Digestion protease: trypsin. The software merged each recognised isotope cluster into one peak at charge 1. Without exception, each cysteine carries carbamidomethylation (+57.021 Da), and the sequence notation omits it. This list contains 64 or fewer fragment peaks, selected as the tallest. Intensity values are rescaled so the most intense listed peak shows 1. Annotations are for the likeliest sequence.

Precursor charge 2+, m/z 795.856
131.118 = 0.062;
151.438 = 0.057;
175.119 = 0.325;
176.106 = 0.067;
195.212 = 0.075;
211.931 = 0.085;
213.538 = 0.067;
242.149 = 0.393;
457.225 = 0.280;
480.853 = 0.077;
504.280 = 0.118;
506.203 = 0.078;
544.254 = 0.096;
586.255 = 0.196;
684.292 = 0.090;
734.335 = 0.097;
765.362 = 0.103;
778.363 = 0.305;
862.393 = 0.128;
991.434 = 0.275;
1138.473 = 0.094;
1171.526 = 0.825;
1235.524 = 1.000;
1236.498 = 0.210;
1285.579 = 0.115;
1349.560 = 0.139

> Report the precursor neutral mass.
Result 1589.697 Da; calc: (m/z − 1.00728) × 2.

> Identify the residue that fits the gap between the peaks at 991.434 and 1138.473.
Subtraction gives 147.039, which matches the residue mass of methionine (M) with oxidation (147.035).

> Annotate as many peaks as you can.
175.119	y1 +R
504.280	y4 +EVT
734.335	y6 +DD
862.393	y7 +Q
991.434	y8 +E
1138.473	y9 +M[+15.9949]
1235.524	y10 +P
1349.560	y11 +N
242.149	b2 +LQ
1171.526	y10-CH4SO

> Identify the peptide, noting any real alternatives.
LQNPM[+15.9949]EQDDEVTR
Match probability: 99%
Not ruled out: none close

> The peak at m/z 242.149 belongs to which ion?
m/z 242.149 is labelled b2, which refers to the first 2 residues (LQ), charge 1+.

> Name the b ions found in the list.
b2.

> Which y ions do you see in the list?
y1, y4, y6, y7, y8, y9, y10 and y11.

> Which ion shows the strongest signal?
Ion: y10. m/z: 1235.524. Corresponds to the last 10 residues (PMEQDDEVTR), charge 1+.